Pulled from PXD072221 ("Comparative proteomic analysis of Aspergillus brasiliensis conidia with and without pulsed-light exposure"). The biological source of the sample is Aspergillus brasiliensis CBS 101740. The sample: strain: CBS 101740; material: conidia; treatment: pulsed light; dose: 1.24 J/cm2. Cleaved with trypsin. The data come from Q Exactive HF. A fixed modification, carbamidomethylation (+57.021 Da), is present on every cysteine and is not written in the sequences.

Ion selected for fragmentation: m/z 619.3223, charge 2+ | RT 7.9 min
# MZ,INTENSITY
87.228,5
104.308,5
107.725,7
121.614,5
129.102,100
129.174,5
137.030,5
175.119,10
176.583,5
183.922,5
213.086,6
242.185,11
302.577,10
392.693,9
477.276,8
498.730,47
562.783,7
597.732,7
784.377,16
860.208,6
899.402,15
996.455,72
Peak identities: 175.12 -> y1, 477.28 -> y4, 784.38 -> y6, 392.69 -> y6^2+, 899.40 -> y7, 996.46 -> y8, 498.73 -> y8^2+, 562.78 -> y9^2+, 242.19 -> b2, 213.09 -> internal-PD
Suggested sequence: LKPDCFSSKR - 99%
Modified residues: only the fixed ones
Precursor error: +1.3 ppm
Bond coverage: 6 of 9
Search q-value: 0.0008
From protein: linoleate 8R-lipoxygenase (ASPBRDRAFT_127895, A0A1L9UH05)
Location: 245-254
Residues the ladder does not order: C5-F6, S7-K9